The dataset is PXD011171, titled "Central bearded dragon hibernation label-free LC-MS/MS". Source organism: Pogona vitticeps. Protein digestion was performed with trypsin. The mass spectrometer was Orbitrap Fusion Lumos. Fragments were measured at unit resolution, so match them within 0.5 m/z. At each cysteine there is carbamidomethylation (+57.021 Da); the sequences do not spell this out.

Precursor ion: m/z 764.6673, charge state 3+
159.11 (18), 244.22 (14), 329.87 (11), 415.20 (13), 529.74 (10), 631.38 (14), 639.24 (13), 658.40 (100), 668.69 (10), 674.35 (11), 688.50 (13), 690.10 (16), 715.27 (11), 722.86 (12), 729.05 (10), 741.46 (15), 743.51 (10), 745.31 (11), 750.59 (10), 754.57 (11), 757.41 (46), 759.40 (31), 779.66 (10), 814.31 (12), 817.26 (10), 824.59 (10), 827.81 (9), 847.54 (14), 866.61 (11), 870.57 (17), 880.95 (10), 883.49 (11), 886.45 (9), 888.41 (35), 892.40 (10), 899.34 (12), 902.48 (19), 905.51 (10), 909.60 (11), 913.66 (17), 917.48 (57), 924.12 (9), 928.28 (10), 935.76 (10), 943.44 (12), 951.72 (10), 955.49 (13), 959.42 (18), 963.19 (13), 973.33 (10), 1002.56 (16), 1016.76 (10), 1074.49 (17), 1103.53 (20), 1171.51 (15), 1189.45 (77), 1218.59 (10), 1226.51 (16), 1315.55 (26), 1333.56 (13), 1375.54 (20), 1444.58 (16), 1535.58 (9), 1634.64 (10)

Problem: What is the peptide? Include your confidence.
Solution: HYQTTQEADDWCVPSTEPK
Est. probability: 99%

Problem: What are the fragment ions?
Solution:
y2	244.22
y6	658.40
y6++	329.87
y7	757.41
y8	917.48
y9	1103.53
y10	1218.59
y11	1333.56
b5	631.38
b6	759.40
b7	888.41
b8	959.42
b9	1074.49
b10	1189.45
b11	1375.54
b11++	688.50
b12	1535.58
b13	1634.64
b14++	866.61
y11-H2O	1315.55
b10-H2O	1171.51
W immonium	159.11